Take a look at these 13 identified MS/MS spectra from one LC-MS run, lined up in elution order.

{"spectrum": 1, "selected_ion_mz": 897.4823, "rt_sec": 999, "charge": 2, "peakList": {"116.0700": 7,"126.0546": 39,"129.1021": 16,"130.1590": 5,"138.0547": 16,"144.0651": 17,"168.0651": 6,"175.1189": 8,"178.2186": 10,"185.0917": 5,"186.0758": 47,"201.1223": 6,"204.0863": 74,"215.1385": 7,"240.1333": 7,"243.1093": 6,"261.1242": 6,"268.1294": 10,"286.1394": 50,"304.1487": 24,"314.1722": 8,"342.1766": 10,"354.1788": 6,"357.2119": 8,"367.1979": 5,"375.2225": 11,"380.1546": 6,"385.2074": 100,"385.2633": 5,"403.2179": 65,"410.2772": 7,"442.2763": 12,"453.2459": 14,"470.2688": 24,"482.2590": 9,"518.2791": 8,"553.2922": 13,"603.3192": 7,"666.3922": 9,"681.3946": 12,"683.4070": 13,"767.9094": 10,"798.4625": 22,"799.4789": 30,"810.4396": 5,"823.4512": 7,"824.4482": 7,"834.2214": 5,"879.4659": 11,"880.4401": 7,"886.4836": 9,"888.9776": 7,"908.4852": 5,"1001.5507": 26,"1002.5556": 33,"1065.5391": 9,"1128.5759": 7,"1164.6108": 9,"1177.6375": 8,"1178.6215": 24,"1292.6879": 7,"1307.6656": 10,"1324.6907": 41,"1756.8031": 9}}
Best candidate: KQNVPVNQGGAAKQNIQ, 90%
Modified residues: none; Protein's organism: Diaphorina citri; Neutral mass: 1792.950 Da
Peak labels:
mz,ion
240.1333,b2-NH3
354.1788,b3-NH3
442.2763,a4
453.2459,b4-NH3
470.2688,b4
666.3922,b6
767.9094,b15++
824.4482,b16++
886.4836,y9
888.9776,parent-NH3++
908.4852,b8
1128.5759,y11
1164.6108,b12
1292.6879,b13
1307.6656,y13-NH3
1324.6907,y13

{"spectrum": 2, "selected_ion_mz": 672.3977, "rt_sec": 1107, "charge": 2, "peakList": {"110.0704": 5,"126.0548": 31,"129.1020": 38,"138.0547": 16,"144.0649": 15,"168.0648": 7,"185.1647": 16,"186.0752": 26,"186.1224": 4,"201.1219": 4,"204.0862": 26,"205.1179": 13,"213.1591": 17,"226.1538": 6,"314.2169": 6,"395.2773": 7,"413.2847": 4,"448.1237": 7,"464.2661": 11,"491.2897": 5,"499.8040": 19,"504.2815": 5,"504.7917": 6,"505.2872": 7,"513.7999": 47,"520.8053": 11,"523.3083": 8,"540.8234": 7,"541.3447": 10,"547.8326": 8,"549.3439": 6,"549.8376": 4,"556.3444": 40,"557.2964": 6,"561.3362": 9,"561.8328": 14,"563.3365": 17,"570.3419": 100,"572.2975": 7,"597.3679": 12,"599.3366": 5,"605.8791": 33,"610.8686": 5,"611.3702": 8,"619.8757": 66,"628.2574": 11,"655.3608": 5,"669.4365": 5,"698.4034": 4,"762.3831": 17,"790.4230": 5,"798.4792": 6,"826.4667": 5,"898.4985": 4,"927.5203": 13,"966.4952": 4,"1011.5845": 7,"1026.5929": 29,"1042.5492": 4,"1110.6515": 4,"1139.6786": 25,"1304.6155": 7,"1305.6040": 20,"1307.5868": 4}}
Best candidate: KGKVQKEEVLVS, 99%
Modified residues: none; Protein's organism: Diaphorina citri; Neutral mass: 1342.781 Da
Peak labels:
mz,ion
185.1647,internal VL-CO
186.1224,b2
205.1179,y2
213.1591,internal VL
314.2169,b3
395.2773,b4-H2O
413.2847,b4
464.2661,b8++
504.7917,b9-H2O++
505.2872,b9-NH3++
513.7999,b9++
541.3447,b5
561.3362,b10-H2O++
561.8328,b10-NH3++
570.3419,b10++
610.8686,b11-H2O++
619.8757,b11++
669.4365,b6
798.4792,b7
927.5203,b8
1026.5929,b9
1139.6786,b10

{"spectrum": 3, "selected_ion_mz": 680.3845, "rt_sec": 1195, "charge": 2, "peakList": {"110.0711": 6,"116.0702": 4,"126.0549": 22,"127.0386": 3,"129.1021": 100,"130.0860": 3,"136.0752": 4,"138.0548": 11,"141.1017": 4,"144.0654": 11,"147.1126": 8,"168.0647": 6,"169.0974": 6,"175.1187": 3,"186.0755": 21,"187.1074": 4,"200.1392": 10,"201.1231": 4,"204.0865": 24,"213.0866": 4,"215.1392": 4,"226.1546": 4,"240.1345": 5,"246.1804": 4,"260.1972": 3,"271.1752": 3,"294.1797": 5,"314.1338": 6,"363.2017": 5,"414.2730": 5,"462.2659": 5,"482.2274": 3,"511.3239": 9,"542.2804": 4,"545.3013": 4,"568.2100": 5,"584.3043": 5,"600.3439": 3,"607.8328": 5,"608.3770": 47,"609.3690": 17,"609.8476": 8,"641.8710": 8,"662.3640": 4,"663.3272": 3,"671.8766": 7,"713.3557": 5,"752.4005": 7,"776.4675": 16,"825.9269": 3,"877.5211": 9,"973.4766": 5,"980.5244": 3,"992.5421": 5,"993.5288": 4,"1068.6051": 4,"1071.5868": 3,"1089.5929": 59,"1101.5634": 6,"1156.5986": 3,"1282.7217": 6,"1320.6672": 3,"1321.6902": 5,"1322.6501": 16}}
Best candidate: AAKPDTPAPPPAVK, 99%
Modified residues: none; Protein's organism: Diaphorina citri; Neutral mass: 1358.754 Da
Peak labels:
mz,ion
129.1021,y1-H2O
130.0860,y1-NH3
147.1126,y1
246.1804,y2
271.1752,b3
314.1338,internal PDT
363.2017,internal PAPP
414.2730,y4
482.2274,internal PDTPA
511.3239,y5
545.3013,y11++
584.3043,b6
600.3439,y12-H2O++
608.3770,y6
671.8766,parent-NH3++
752.4005,b8
776.4675,y8
877.5211,y9
992.5421,y10
1071.5868,y11-H2O
1089.5929,y11

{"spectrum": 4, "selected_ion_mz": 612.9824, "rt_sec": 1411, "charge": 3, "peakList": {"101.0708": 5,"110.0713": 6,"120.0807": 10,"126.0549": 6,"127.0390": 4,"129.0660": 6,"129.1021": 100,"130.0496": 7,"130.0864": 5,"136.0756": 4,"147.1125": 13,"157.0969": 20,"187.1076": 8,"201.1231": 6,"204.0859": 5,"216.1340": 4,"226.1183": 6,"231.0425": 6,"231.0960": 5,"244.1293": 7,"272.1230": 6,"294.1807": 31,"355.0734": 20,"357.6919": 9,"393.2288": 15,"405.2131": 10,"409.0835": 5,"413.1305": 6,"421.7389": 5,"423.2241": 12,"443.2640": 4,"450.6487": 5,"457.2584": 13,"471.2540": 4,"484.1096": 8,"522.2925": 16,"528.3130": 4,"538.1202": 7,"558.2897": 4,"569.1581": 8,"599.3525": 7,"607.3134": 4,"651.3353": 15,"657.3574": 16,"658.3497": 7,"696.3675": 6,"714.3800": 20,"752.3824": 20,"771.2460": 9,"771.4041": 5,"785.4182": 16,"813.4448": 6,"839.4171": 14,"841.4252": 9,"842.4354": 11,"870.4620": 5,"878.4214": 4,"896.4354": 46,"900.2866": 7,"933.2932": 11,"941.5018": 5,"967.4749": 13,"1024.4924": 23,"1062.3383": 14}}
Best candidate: GVDKKADVGAGSTEVEFK, 99%
Modified residues: none; Protein's organism: Diaphorina citri; Neutral mass: 1835.925 Da
Peak labels:
mz,ion
101.0708,internal GA-CO
120.0807,immonium F
129.0660,internal GA
129.1021,a2
130.0864,y1-NH3
147.1125,y1
157.0969,b2
231.0960,internal TE
244.1293,a3
272.1230,b3
294.1807,y2
357.6919,b7++
405.2131,y3-H2O
423.2241,y3
443.2640,internal DKKA
471.2540,b10++
522.2925,y4
528.3130,b5
599.3525,b6
607.3134,parent-NH3+++
651.3353,y5
696.3675,b7-H2O
714.3800,b7
752.3824,y6
813.4448,b8
839.4171,y7
870.4620,b9
878.4214,y8-H2O
896.4354,y8
941.5018,b10
967.4749,y9
1024.4924,y10

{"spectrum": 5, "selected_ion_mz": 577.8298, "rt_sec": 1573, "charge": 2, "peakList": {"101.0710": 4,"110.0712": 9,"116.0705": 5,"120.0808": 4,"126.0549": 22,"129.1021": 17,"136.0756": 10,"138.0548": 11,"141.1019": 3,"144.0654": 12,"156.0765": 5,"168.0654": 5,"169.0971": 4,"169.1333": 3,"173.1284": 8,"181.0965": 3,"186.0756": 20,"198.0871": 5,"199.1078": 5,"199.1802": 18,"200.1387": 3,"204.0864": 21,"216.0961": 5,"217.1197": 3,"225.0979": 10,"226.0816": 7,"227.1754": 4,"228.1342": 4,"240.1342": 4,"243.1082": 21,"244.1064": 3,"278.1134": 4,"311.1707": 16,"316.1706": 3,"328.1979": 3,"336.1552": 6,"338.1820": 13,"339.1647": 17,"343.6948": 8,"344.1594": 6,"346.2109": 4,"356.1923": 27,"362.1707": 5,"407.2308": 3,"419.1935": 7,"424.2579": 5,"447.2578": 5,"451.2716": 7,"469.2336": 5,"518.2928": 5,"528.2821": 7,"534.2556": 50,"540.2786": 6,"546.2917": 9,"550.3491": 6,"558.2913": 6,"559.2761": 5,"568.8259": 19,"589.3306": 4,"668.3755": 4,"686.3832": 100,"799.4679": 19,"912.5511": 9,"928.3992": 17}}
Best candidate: QNIIPAATGAAK, 99%
Modified residues: none; Protein's organism: Diaphorina citri; Neutral mass: 1153.645 Da
Peak labels:
mz,ion
101.0710,a1
129.1021,y1-H2O
141.1019,internal PA-CO
169.0971,internal PA
199.1802,internal II-CO
200.1387,y2-H2O
225.0979,b2-H2O
226.0816,b2-NH3
227.1754,internal II
228.1342,internal NI
240.1342,internal PAA
243.1082,b2
328.1979,a3
338.1820,b3-H2O
339.1647,b3-NH3
343.6948,y8++
346.2109,y4
356.1923,b3
447.2578,y5
518.2928,y6
568.8259,parent-H2O++
589.3306,y7
668.3755,y8-H2O
686.3832,y8
799.4679,y9
912.5511,y10

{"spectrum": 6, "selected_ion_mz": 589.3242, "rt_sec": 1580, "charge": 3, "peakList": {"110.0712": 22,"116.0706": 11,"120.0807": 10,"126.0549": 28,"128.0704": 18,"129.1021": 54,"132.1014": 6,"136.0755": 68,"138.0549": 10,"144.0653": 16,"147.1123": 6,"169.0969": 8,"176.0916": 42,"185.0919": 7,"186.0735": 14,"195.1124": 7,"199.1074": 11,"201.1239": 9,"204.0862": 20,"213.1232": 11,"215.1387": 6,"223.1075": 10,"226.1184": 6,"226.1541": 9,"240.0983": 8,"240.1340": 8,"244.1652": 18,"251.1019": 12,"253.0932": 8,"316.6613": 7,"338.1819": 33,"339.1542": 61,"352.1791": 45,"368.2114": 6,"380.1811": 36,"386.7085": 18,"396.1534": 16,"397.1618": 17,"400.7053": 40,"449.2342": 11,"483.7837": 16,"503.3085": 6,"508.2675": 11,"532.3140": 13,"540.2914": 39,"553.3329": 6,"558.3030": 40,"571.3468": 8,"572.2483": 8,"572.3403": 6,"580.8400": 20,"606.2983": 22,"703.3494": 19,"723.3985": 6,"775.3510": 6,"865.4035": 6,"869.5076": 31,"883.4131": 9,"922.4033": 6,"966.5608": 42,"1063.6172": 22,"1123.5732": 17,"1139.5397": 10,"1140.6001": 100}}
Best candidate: HDKGPAPPPPSIAGVTPK, 90%
Modified residues: none; Protein's organism: Diaphorina citri; Neutral mass: 1764.951 Da
Peak labels:
mz,ion
110.0712,immonium H
129.1021,y1-H2O
147.1123,y1
226.1184,internal GPA
226.1541,y2-H2O
244.1652,y2
253.0932,b2
352.1791,b7++
400.7053,b8++
449.2342,b9++
483.7837,y10++
532.3140,y11++
572.3403,y6
580.8400,y12++
606.2983,b6
703.3494,b7
869.5076,y9
966.5608,y10
1063.6172,y11

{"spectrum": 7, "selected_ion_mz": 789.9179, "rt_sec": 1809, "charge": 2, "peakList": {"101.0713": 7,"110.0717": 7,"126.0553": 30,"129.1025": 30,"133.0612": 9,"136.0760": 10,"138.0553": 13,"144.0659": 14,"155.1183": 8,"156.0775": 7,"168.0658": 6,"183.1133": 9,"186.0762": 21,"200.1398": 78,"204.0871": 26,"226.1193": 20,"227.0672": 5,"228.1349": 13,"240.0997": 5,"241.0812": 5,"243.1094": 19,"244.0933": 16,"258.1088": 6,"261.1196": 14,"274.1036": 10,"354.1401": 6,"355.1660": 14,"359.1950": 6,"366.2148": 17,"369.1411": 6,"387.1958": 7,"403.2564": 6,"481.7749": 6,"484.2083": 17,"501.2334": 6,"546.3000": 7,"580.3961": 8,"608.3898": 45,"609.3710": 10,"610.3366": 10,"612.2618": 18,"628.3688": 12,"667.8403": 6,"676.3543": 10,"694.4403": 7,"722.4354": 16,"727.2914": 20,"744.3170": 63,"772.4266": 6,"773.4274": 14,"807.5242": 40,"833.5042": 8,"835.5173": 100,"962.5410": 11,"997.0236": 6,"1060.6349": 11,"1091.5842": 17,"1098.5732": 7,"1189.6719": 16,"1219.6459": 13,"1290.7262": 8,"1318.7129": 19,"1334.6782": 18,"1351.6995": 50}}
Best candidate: NIPQRLLPQEEQN, 99%
Modified residues: none; Protein's organism: Diaphorina citri; Neutral mass: 1577.821 Da
Peak labels:
mz,ion
101.0713,immonium Q
133.0612,y1
200.1398,a2
226.1193,internal PQ
228.1349,b2
240.0997,internal QE-H2O
243.1094,y2-H2O
244.0933,y2-NH3
258.1088,internal QE
261.1196,y2
484.2083,internal PQEE
608.3898,internal PQRLL
612.2618,internal PQEEQ
667.8403,y11-NH3++
676.3543,y11++
694.4403,a6
722.4354,b6
727.2914,y6-NH3
744.3170,y6
807.5242,a7
835.5173,b7
1060.6349,b9
1189.6719,b10
1290.7262,a11
1318.7129,b11
1334.6782,y11-NH3
1351.6995,y11

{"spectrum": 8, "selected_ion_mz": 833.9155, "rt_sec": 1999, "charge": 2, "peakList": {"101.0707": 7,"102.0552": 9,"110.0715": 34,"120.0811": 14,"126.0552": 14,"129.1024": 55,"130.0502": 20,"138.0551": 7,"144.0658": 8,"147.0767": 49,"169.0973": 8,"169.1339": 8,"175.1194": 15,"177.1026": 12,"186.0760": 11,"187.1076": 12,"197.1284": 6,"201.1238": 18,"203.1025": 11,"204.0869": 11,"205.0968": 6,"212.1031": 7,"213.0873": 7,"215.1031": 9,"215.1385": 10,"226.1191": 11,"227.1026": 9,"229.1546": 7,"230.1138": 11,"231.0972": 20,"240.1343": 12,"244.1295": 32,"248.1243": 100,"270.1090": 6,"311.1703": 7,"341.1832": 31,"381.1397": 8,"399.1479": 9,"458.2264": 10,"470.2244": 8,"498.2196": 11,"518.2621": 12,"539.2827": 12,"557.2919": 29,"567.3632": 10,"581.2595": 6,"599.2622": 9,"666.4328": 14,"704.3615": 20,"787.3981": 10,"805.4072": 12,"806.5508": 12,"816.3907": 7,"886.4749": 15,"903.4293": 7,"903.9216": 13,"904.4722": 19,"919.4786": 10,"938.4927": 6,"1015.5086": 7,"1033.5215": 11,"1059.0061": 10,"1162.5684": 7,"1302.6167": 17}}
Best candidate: DVDKVFTVEEGTVTQ, 99%
Modified residues: none; Protein's organism: Diaphorina citri; Neutral mass: 1665.816 Da
Peak labels:
mz,ion
101.0707,immonium Q
102.0552,immonium E
120.0811,immonium F
130.0502,y1-NH3
147.0767,y1
187.1076,a2
201.1238,internal TV
215.1031,b2
230.1138,y2-H2O
231.0972,y2-NH3
244.1295,internal DK
248.1243,y2
458.2264,b4
539.2827,b5-H2O
557.2919,b5
704.3615,b6
787.3981,b7-H2O
805.4072,b7
886.4749,b8-H2O
904.4722,b8
1015.5086,b9-H2O
1033.5215,b9
1162.5684,b10
1302.6167,b12-H2O

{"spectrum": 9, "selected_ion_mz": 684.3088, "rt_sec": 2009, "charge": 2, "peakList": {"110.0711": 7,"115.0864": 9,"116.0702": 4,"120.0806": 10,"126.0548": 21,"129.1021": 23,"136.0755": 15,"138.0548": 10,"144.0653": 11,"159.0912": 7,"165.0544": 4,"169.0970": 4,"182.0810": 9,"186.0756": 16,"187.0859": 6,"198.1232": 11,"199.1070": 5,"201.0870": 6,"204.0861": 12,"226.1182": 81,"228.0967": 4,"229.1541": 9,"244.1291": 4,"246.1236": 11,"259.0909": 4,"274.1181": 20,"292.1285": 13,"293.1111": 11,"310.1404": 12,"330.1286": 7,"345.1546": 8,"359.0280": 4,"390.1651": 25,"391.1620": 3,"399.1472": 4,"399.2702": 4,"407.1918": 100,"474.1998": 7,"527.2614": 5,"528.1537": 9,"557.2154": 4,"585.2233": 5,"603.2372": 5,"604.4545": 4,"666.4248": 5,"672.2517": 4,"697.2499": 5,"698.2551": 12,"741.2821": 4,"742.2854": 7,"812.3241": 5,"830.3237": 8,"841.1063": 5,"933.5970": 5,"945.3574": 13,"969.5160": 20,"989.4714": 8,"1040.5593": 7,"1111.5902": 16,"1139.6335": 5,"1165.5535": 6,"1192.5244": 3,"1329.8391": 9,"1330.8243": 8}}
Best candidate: SWAEESASIPQY, 99%
Modified residues: none; Protein's organism: Diaphorina citri; Neutral mass: 1366.603 Da
Peak labels:
mz,ion
136.0755,immonium Y
159.0912,immonium W
182.0810,y1
246.1236,a2
274.1181,b2
292.1285,y2-H2O
293.1111,y2-NH3
310.1404,y2
330.1286,internal AEE
345.1546,b3
390.1651,y3-NH3
407.1918,y3
474.1998,b4
585.2233,b5-H2O
603.2372,b5
830.3237,b8-H2O

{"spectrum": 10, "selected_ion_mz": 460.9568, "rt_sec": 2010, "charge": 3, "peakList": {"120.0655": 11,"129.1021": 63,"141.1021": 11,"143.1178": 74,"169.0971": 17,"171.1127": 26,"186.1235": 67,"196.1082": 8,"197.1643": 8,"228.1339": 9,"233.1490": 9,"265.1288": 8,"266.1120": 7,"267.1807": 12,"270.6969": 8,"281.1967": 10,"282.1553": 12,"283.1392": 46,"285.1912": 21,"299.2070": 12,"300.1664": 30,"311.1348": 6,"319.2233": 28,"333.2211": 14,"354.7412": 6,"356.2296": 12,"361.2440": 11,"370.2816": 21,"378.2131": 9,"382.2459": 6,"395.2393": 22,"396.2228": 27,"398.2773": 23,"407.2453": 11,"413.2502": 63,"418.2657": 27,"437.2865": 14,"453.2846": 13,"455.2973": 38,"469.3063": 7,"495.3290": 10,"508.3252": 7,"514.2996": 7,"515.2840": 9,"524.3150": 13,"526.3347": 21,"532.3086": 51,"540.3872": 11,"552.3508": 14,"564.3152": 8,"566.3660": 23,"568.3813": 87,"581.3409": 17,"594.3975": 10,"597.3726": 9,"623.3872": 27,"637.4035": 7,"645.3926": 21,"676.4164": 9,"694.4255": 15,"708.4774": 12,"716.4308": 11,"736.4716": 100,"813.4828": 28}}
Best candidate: AVGKVIPALNGKLT, 99%
Modified residues: none; Protein's organism: Diaphorina citri; Neutral mass: 1379.849 Da
Peak labels:
mz,ion
120.0655,y1
141.1021,internal PA-CO
143.1178,a2
169.0971,internal PA
171.1127,b2
186.1235,internal GK
228.1339,b3
233.1490,y2
285.1912,internal VGK
299.2070,internal GKL
300.1664,internal NGK
333.2211,b7++
356.2296,b4
361.2440,y3
396.2228,internal PALN
398.2773,internal GKVI
407.2453,y8++
413.2502,internal LNGK
418.2657,y4
437.2865,b5-H2O
455.2973,b5
514.2996,y5-H2O
515.2840,y5-NH3
532.3086,y5
540.3872,a6
568.3813,b6
581.3409,internal PALNGK
645.3926,y6
708.4774,a8
716.4308,y7
736.4716,b8
813.4828,y8

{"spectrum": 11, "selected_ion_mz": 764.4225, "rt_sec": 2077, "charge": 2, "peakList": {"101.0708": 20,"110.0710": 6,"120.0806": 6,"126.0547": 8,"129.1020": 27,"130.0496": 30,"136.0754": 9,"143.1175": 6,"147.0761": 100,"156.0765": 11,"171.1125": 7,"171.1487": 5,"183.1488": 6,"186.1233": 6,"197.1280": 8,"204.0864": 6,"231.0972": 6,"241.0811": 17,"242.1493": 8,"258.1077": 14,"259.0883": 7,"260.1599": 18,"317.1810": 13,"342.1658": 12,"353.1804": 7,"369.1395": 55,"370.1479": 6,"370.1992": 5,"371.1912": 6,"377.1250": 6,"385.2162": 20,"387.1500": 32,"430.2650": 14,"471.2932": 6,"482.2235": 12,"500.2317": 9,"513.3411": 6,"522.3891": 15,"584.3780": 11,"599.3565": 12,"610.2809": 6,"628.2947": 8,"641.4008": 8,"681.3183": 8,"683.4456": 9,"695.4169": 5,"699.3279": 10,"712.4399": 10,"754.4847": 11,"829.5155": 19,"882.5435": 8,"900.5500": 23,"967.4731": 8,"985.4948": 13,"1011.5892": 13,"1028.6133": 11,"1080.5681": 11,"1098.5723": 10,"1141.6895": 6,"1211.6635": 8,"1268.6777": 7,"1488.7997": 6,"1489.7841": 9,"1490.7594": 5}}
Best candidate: EEQLQAGKTIIGLQ, 99%
Modified residues: none; Protein's organism: Diaphorina citri; Neutral mass: 1526.830 Da
Peak labels:
mz,ion
101.0708,immonium Q
130.0496,y1-NH3
143.1175,internal IG-CO
147.0761,y1
171.1125,internal IG
186.1233,internal GK
231.0972,a2
241.0811,b2-H2O
242.1493,y2-H2O
258.1077,internal EQ
259.0883,b2
260.1599,y2
317.1810,y3
353.1804,internal EQL-H2O
369.1395,b3-H2O
371.1912,internal EQL
385.2162,internal QAGK
387.1500,b3
430.2650,y4
482.2235,b4-H2O
500.2317,b4
610.2809,b5-H2O
628.2947,b5
681.3183,b6-H2O
699.3279,b6
754.4847,y7-H2O
829.5155,y8
882.5435,y9-H2O
900.5500,y9
967.4731,b9-H2O
985.4948,b9
1011.5892,y10-NH3
1028.6133,y10
1080.5681,b10-H2O
1098.5723,b10
1141.6895,y11
1211.6635,b11
1268.6777,b12

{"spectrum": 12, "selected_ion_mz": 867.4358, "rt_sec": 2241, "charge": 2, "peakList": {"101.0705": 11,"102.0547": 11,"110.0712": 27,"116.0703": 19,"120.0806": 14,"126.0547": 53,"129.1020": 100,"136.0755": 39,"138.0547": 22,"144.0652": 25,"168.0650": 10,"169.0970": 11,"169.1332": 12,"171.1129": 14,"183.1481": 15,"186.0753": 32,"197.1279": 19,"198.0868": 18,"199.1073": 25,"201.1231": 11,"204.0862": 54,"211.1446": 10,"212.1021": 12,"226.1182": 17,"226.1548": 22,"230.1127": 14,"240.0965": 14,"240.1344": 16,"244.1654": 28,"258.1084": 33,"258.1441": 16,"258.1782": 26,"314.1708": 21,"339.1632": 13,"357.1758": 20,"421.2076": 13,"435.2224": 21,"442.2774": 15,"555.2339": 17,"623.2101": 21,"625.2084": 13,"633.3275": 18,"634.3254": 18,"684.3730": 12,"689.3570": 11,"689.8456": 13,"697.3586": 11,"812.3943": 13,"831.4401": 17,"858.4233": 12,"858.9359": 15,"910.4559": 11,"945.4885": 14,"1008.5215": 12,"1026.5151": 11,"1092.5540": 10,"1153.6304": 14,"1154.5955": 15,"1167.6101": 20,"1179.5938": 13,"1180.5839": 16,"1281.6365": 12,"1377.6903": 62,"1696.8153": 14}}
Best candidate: QEVPTSFNFGGQPLGR, 99%
Modified residues: none; Neutral mass: 1732.857 Da
Peak labels:
mz,ion
101.0705,a1
102.0547,immonium E
120.0806,immonium F
230.1127,a2
240.0965,b2-H2O
258.1084,b2
339.1632,b3-H2O
357.1758,b3
442.2774,y4
684.3730,y7
689.3570,y13++
831.4401,y8
858.4233,parent-H2O++
945.4885,y9
1092.5540,y10
1179.5938,y11
1377.6903,y13

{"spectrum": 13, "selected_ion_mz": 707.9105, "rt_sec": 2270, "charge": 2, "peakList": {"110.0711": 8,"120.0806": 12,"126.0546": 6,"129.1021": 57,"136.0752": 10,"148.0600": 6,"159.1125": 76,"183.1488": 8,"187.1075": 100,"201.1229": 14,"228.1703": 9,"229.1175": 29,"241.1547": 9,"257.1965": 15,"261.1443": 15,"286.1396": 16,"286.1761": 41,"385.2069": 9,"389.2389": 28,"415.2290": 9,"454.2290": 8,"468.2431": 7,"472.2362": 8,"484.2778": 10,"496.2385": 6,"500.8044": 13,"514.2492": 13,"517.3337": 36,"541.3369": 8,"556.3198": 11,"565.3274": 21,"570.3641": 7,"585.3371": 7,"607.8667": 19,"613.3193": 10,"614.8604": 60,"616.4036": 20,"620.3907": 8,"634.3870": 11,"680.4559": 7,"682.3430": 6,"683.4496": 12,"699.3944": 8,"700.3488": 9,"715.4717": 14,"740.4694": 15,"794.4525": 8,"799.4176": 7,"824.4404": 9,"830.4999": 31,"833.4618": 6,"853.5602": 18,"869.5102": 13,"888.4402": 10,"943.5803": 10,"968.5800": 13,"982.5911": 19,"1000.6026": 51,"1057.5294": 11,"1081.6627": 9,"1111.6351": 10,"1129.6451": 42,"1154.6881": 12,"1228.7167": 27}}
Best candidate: SVVEGLDVVKKLE, 99%
Modified residues: none; Neutral mass: 1413.806 Da
Peak labels:
mz,ion
148.0600,y1
159.1125,a2
187.1075,b2
201.1229,internal VE-CO
228.1703,internal VK
229.1175,internal VE
257.1965,internal KK
261.1443,y2
286.1396,internal VEG
286.1761,b3
385.2069,internal VVEG
389.2389,y3
454.2290,b5-H2O
472.2362,b5
500.8044,y9++
517.3337,y4
556.3198,y10-H2O++
565.3274,y10++
614.8604,y11++
616.4036,y5
634.3870,b12++
682.3430,b7-H2O
699.3944,parent-NH3++
700.3488,b7
715.4717,y6
799.4176,b8
830.4999,y7
943.5803,y8
982.5911,y9-H2O
1000.6026,y9
1111.6351,y10-H2O
1129.6451,y10
1154.6881,b11
1228.7167,y11

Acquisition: The specimen is from Diaphorina citri. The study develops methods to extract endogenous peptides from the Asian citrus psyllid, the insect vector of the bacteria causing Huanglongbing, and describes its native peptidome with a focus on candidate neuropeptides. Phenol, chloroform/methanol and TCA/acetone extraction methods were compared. Peptides extracted with phenol, chloroform/methanol or TCA/acetone methods, separated by centrifugal ultrafiltration, desalted, and analysed by high-resolution LC-MS/MS on an Orbitrap Fusion Lumos. These are peptides measured without any protease digest. Acquisition was done on Orbitrap Fusion Lumos.